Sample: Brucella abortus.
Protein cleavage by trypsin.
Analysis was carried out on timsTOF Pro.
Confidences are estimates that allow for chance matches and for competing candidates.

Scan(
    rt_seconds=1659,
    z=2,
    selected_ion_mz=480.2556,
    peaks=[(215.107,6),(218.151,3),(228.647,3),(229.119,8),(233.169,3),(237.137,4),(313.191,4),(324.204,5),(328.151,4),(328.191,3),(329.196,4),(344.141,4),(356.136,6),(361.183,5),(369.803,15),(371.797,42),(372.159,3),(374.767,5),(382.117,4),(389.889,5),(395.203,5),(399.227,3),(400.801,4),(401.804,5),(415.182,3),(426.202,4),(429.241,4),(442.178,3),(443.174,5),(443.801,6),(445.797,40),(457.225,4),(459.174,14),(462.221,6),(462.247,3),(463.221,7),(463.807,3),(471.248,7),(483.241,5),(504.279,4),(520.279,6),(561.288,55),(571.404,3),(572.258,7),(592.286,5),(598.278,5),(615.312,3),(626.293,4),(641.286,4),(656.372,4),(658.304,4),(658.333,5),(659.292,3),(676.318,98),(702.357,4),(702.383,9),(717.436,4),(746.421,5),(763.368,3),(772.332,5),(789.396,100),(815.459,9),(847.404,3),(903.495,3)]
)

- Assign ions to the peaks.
  y2 218.151, y4 462.221, y5 561.288, y6 676.318, y7 789.396, y7 2+ 395.203, b4 399.227, y6-H2O 658.304, y6-NH3 659.292, precursor-H2O 2+ 471.248, internal LD 229.119, internal VEDA 415.182, internal DVED 459.174

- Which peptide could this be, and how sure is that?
    GILDVEDAK: very high, 99%

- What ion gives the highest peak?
  The ion at m/z 789.396 is y7, corresponding to the last 7 residues (LDVEDAK), charge 1+.

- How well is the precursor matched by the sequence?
  A theoretical m/z of 480.2558 puts the error at -0.5 ppm.

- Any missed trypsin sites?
  No missed cleavages.